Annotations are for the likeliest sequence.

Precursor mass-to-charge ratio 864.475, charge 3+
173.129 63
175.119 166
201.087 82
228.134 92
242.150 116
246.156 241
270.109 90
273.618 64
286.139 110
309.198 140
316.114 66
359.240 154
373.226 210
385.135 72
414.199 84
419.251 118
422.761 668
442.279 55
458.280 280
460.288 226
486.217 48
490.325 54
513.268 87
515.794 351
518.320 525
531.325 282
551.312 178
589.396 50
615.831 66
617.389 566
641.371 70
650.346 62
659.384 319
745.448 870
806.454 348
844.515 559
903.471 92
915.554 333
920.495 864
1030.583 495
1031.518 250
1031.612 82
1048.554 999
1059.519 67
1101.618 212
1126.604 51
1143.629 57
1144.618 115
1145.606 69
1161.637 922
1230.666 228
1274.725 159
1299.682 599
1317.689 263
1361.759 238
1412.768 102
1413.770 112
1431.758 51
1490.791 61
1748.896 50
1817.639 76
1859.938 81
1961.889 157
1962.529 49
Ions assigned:
y1 175.119
y2 246.156
y3 359.240
y4 460.288
y5 531.325
y6 659.384
y7 806.454
y8 920.495
y9 1048.554
y10 1161.637
y11 1274.725
y12 1361.759
y13 1490.791
b1 419.251
b2 518.320
b3 617.389
b4 745.448
b5 844.515
b6 915.554
b7 1030.583
b8 1101.618
b9 1230.666
b10 1317.689
y4-H2O 442.279
y6-H2O 641.371
y8-NH3 903.471
y9-NH3 1031.518
y10-H2O 1143.629
y10-NH3 1144.618
b10-H2O 1299.682
b11-H2O 1412.768
b11-NH3 1413.770
a2 490.325
a3 589.396
int. AE 201.087
int. VQ 228.134
int. LQ 242.150
int. VAD 286.139
int. DAE 316.114
int. QVAD 414.199
y10-NH3 13C 1145.606
Rank 1: (itraq8)-NVVQVADAESILQNFQATLAR, probability 99%
Modified residues: an iTRAQ 8-plex tag on the N-terminus; Monoisotopic mass: 2590.4022 Da; Explained intensity: 79%; Bond coverage: 20 of 20; Neutral mass: 2590.403 Da; Order not shown by the fragments: none

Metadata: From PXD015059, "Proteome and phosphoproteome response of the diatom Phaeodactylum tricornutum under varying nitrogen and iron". The sample was sourced from Phaeodactylum tricornutum. Experimental condition: material: cells; fraction: fraction 2. Acquisition was done on LTQ Orbitrap Velos.